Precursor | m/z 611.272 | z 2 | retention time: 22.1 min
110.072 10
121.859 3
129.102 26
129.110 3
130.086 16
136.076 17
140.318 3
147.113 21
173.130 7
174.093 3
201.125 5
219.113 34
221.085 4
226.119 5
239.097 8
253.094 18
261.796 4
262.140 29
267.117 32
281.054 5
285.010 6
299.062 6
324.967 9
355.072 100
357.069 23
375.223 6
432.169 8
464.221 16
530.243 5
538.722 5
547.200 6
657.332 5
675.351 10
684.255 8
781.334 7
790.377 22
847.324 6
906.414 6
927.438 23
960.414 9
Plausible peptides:
1) YMHDHYLDK	99%
PTMs: none | Monoisotopic mass: 1220.5284 Da | Matched intensity: 53% | Backbone bonds with an ion: 7 of 8 | Precursor neutral mass: 1220.529 Da
Peaks accounted for:
y(1)	147.113
y(2)	262.140
y(3)	375.223
y(5)	675.351
y(6)	790.377
y(7)	927.438
y(7)^2+	464.221
b(3)	432.169
b(4)	547.200
b(5)	684.255
b(6)	847.324
b(7)	960.414
y(1)-H2O	129.102
y(1)-NH3	130.086
y(5)-H2O	657.332
a(2)	267.117
internal-HD	253.094
Imm-H	110.072
Imm-Y	136.076

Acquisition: The sample was sourced from Homo sapiens. Proteolytic enzyme: trypsin. Fragment ions were generated by HCD.